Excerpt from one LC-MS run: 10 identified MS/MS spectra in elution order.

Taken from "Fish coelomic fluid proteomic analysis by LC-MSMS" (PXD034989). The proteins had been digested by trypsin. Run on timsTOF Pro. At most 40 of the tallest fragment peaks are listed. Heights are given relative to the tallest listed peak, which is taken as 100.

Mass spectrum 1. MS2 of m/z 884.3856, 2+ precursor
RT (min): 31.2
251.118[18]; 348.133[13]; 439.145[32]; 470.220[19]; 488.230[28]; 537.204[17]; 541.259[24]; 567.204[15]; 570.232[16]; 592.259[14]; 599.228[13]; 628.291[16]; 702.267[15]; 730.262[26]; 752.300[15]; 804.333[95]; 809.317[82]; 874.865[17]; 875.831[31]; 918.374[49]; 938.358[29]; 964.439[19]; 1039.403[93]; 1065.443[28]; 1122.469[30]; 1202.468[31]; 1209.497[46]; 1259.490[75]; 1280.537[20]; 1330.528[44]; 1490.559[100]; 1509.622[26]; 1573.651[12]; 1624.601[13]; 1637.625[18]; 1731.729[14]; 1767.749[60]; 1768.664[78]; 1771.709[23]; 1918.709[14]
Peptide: GTVTEASGFNPDDDSQK
ID confidence: 90%
Mods: none; Intensity explained: 34%; Backbone bonds with an ion: 7 of 16; From protein: Annexin (LOC113110305, A0A6P6Q9I0); Order not shown by the fragments: G1-E5, P11-D12, D13-K17
Peaks accounted for:
- 470.220: b5-H2O
- 488.230: b5
- 541.259: b6-H2O
- 592.259: y5
- 628.291: b7-H2O
- 804.333: y7
- 918.374: y8
- 964.439: b10
- 1065.443: y9
- 1122.469: y10
- 1209.497: y11
- 1280.537: y12
- 1767.749: precursor

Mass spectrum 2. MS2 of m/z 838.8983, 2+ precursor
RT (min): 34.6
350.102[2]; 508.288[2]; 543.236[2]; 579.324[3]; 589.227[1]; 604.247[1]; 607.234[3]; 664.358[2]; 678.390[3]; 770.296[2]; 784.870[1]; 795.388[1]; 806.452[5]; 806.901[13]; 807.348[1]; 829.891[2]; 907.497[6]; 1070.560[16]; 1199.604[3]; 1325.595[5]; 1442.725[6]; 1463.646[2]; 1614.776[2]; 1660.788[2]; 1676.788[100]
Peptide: SM(ox)DKEYTQVALYGR
ID confidence: 99%
Mods: oxidation on M2; Intensity explained: 92%; Backbone bonds with an ion: 10 of 13; From protein: Prostaglandin-H2 D-isomerase-like isoform X1 (LOC113079611, A0A6P6NGB3); Order not shown by the fragments: L11-R14
Peaks accounted for:
- 350.102: b3
- 508.288: y4
- 579.324: y5
- 589.227: b5-H2O
- 607.234: b5
- 664.358: y11++
- 678.390: y6
- 770.296: b6
- 795.388: y13++
- 806.452: y7
- 806.901: precursor-CH4SO++
- 807.348: b7-CH4SO
- 829.891: precursor-H2O++
- 907.497: y8
- 1070.560: y9
- 1199.604: y10
- 1442.725: y12
- 1676.788: precursor

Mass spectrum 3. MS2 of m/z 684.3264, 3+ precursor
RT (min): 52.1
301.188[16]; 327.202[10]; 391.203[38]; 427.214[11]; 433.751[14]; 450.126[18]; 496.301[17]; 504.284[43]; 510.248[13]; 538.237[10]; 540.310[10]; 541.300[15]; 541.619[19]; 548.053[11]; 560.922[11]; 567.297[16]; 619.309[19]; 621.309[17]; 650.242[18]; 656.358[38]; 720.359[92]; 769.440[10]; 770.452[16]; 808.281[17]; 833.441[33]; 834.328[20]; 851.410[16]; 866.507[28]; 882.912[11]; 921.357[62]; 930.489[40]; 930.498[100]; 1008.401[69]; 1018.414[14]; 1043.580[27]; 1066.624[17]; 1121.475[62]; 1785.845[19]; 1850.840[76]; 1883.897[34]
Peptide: SISSC(cam)DDKDLPITDLPM(ox)K
ID confidence: 99%
Mods: carbamidomethylation on C5 and oxidation on M17; Intensity explained: 58%; Backbone bonds with an ion: 9 of 17; From protein: DBH-like monooxygenase protein 2 homolog isoform X1 (LOC113076248, A0A6P6N6B5); Order not shown by the fragments: S1-I2, S3-D6, D7-D9, P16-K18
Peaks accounted for:
- 327.202: y3-CH4SO
- 391.203: y3
- 450.126: int. SSC(cam)D
- 504.284: y4
- 619.309: y5
- 650.242: b6
- 656.358: y6-CH4SO
- 720.359: y6
- 769.440: y7-CH4SO
- 833.441: y7
- 930.498: y8
- 1008.401: b9
- 1043.580: y9
- 1121.475: b10
- 1850.840: y16

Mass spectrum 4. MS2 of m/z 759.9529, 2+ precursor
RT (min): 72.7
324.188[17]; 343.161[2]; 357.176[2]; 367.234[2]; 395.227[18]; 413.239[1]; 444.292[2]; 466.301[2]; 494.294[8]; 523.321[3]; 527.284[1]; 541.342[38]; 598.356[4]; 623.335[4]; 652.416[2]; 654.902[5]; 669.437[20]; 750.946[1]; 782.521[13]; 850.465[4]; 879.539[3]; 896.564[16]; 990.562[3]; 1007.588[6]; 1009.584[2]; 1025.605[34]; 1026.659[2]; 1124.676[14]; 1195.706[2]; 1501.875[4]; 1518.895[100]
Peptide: (pyro)-QVLAVENLKPGVIR
ID confidence: 99%
Mods: cyclisation to pyroglutamate on the N-terminus; Intensity explained: 96%; Backbone bonds with an ion: 9 of 13; From protein: Alpha-2-macroglobulin-like (LOC113067880, A0A6P6MHE1); Order not shown by the fragments: Q1-V2, G11-R14
Peaks accounted for:
- 324.188: b3
- 343.161: int. VEN
- 357.176: int. ENL
- 367.234: a4
- 395.227: b4
- 413.239: int. LAVE
- 444.292: y4
- 466.301: a5
- 494.294: b5
- 541.342: y5
- 598.356: y11++
- 623.335: b6
- 652.416: y6-NH3
- 654.902: y12++
- 669.437: y6
- 750.946: precursor-H2O++
- 782.521: y7
- 850.465: b8
- 879.539: y8-NH3
- 896.564: y8
- 1007.588: y9-H2O
- 1025.605: y9
- 1124.676: y10
- 1195.706: y11
- 1518.895: precursor

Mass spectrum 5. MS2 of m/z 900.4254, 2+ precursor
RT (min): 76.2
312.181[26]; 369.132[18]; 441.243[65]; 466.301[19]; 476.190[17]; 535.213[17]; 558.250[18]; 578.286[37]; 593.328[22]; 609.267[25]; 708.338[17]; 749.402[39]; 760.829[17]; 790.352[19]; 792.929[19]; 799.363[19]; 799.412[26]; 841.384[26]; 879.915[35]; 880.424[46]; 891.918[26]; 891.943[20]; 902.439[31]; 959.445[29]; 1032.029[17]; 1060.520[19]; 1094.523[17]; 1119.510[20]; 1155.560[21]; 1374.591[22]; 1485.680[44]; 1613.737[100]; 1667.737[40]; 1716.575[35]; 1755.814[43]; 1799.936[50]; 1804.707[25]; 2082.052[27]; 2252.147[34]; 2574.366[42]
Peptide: VSQGADSPVC(cam)NMLFFK
ID confidence: 90%
Mods: carbamidomethylation on C10; Intensity explained: 29%; Backbone bonds with an ion: 7 of 15; Order not shown by the fragments: V1-S2, G4-D6, P8-V9, N11-L13, F14-K16
Peaks accounted for:
- 441.243: y3
- 558.250: b6
- 578.286: y9++
- 799.412: y6
- 959.445: y7
- 1155.560: y9
- 1485.680: y13
- 1613.737: y14

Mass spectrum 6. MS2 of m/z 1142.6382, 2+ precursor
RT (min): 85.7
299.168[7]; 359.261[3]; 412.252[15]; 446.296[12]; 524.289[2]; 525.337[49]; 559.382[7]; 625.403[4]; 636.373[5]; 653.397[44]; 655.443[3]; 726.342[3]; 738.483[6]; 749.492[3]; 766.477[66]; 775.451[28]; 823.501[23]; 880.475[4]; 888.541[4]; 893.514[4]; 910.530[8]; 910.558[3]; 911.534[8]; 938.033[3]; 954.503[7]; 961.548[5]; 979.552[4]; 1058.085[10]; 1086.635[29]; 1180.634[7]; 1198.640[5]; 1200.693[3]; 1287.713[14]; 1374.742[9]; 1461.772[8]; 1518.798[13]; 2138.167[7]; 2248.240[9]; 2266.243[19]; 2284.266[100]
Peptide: AVQLLQLGSSSNPTISELSIVK
ID confidence: 99%
Mods: none; Intensity explained: 88%; Backbone bonds with an ion: 16 of 21; Order not shown by the fragments: A1-Q3, P13-T14, S16-E17, I20-V21
Peaks accounted for:
- 299.168: b3
- 359.261: y3
- 412.252: b4
- 446.296: y4
- 525.337: b5
- 559.382: y5
- 625.403: a6
- 636.373: b6-NH3
- 653.397: b6
- 738.483: a7
- 766.477: b7
- 775.451: y7
- 823.501: b8
- 880.475: y17++
- 888.541: y8
- 893.514: b9-NH3
- 910.530: b9
- 911.534: b9 iso1
- 979.552: b10-H2O
- 1086.635: y10
- 1180.634: b12-H2O
- 1198.640: b12
- 1200.693: y11
- 1287.713: y12
- 1374.742: y13
- 1461.772: y14
- 1518.798: y15
- 2138.167: b21
- 2284.266: precursor

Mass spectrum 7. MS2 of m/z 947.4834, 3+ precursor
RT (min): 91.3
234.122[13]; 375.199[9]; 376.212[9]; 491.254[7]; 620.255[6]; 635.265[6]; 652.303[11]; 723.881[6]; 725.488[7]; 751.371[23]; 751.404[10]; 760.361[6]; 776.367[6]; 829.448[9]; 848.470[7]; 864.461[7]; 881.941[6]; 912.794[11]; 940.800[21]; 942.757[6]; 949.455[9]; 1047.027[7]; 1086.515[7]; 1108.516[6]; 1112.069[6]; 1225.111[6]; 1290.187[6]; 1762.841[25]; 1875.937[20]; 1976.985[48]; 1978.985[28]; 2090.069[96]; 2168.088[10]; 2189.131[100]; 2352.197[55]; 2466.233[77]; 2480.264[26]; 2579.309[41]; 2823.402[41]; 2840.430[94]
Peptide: NFLNYVLTIDSNPVC(cam)LEETTEIKK
ID confidence: 90%
Mods: carbamidomethylation on C15; Intensity explained: 73%; Backbone bonds with an ion: 10 of 23; From protein: Alpha-2-macroglobulin-like (LOC113058413, A0A6P6LBR4); Order not shown by the fragments: N1-F2, D10-N12, P13-E17, E18-K24
Peaks accounted for:
- 234.122: a2
- 375.199: b3
- 652.303: b5
- 723.881: y12++
- 751.371: b6
- 848.470: y7
- 864.461: b7
- 881.941: y15++
- 1225.111: y21-NH3++
- 1290.187: y22++
- 1762.841: y15
- 1875.937: y16
- 1976.985: y17
- 2090.069: y18
- 2189.131: y19
- 2352.197: y20
- 2466.233: y21
- 2579.309: y22
- 2840.430: precursor

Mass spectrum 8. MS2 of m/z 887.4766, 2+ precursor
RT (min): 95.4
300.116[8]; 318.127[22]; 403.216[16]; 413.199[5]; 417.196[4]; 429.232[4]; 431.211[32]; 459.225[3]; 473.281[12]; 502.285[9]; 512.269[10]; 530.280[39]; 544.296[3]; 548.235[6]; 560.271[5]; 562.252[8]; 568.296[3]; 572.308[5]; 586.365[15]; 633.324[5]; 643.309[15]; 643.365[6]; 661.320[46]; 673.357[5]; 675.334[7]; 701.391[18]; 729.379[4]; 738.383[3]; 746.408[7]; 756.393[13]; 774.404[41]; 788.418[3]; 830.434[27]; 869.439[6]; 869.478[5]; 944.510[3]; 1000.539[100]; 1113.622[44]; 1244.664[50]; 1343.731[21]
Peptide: TTDIVMILGEDLGQLR
ID confidence: 99%
Mods: none; Intensity explained: 90%; Backbone bonds with an ion: 9 of 15; Order not shown by the fragments: T1-D3, L8-G9, G13-R16
Peaks accounted for:
- 300.116: b3-H2O
- 318.127: b3
- 403.216: a4
- 413.199: b4-H2O
- 429.232: int. TDIV
- 431.211: b4
- 459.225: int. DIVM
- 473.281: y4
- 502.285: a5
- 512.269: b5-H2O
- 530.280: b5
- 586.365: y5
- 633.324: a6
- 643.309: b6-H2O
- 661.320: b6
- 701.391: y6
- 746.408: a7
- 756.393: b7-H2O
- 774.404: b7
- 830.434: y7
- 869.439: y8-H2O
- 869.478: b8-H2O
- 944.510: b9
- 1000.539: y9
- 1113.622: y10
- 1244.664: y11
- 1343.731: y12

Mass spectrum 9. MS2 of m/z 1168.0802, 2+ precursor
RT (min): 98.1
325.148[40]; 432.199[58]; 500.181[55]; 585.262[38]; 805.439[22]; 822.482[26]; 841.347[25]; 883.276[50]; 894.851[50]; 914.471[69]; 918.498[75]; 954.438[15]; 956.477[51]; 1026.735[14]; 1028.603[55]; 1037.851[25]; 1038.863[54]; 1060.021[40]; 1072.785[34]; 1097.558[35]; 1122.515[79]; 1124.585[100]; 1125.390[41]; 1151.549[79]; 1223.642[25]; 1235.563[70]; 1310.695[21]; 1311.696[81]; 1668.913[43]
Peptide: (pyro)-QC(cam)IDLGGNLASVSSQLTNSFLK
ID confidence: 90%
Mods: cyclisation to pyroglutamate on the N-terminus and carbamidomethylation on C2; Intensity explained: 27%; Backbone bonds with an ion: 7 of 21; From protein: Ladderlectin-like (LOC113109951, A0A6P6Q8A0); Order not shown by the fragments: Q1-D4, L5-N8, S13-Q15, L16-K22
Peaks accounted for:
- 500.181: b4
- 805.439: y7-NH3
- 822.482: y7
- 841.347: b8
- 918.498: y18++
- 954.438: b9
- 1124.585: y10
- 1223.642: y11
- 1310.695: y12

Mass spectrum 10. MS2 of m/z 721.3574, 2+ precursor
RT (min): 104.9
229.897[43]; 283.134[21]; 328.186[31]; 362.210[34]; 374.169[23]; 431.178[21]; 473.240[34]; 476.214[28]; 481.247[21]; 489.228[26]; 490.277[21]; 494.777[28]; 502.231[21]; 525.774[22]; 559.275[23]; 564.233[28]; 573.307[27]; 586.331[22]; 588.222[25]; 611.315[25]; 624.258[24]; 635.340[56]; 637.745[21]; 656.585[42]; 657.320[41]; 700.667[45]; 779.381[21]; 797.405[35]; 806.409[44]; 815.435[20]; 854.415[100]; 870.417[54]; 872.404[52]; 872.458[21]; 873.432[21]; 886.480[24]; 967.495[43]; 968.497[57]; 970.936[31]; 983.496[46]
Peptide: EVVM(ox)LGYGSMIAR
ID confidence: 85%
Could also be: another sequence or form, probability 15%
Mods: oxidation on M4; Intensity explained: 16%; Backbone bonds with an ion: 4 of 12; Order not shown by the fragments: E1-V3, G6-S9, M10-R13
Peaks accounted for:
- 328.186: b3
- 490.277: y4
- 779.381: y7-H2O
- 854.415: y8
- 967.495: y9